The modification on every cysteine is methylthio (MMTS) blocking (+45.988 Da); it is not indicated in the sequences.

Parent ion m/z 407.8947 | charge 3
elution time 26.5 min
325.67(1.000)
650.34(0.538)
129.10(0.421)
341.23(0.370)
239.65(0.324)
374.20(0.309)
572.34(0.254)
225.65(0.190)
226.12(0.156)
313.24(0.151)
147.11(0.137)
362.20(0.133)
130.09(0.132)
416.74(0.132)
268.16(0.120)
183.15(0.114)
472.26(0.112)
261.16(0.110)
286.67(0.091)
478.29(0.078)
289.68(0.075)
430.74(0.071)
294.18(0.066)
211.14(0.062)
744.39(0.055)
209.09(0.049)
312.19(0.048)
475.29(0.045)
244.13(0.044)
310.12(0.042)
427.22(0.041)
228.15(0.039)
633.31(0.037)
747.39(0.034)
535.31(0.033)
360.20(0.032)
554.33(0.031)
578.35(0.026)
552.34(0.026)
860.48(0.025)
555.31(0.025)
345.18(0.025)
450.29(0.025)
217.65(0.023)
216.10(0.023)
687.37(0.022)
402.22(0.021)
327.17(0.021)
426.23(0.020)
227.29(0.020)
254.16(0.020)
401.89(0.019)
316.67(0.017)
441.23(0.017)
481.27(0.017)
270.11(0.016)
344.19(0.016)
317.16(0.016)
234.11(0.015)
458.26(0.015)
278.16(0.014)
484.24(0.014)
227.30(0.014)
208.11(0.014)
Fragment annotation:
129.10	y1-H2O
130.09	y1-NH3
147.11	y1
183.15	int. PL-CO
211.14	int. PL
216.10	int. TN
228.15	b2
239.65	b4++
244.13	y2-NH3
261.16	y2
268.16	b5++
270.11	int. GDP
278.16	y5-NH3++
286.67	y5++
294.18	int. PLT-H2O
310.12	int. HGD
312.19	int. PLT
313.24	a3
316.67	b6-H2O++
317.16	b6-NH3++
325.67	b6++
341.23	b3
344.19	y3-H2O
345.18	y3-NH3
362.20	y3
374.20	b7++
401.89	precursor-H2O+++
402.22	precursor-NH3+++
426.23	int. PLTN
427.22	int. DPLT
430.74	b8++
441.23	y8++
450.29	a4
458.26	y4-NH3
472.26	b9-H2O++
475.29	y4
478.29	b4
481.27	b9++
535.31	b5
554.33	y5-H2O
555.31	y5-NH3
572.34	y5
633.31	b6-NH3
650.34	b6
687.37	y6
744.39	y7
747.39	b7
860.48	b8
Matches:
1. RAIHGDPLTNK, probability 0.99
Modifications: none
Calculated mass: 1220.6626 Da
Error: -0.2 ppm
Bond coverage: 9 of 10
Order not shown by the fragments: R1-A2

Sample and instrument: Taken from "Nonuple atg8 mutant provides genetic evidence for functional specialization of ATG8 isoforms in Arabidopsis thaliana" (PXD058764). The sample originates from Arabidopsis thaliana. Conditions of this sample: strain: Col-0; material: seedlings, 7-day-old; extract: streptavidin pull-down of biotinylated proteins, on-bead trypsin digest. Proteins were digested with trypsin. Measured on Orbitrap Exploris 480 (HCD).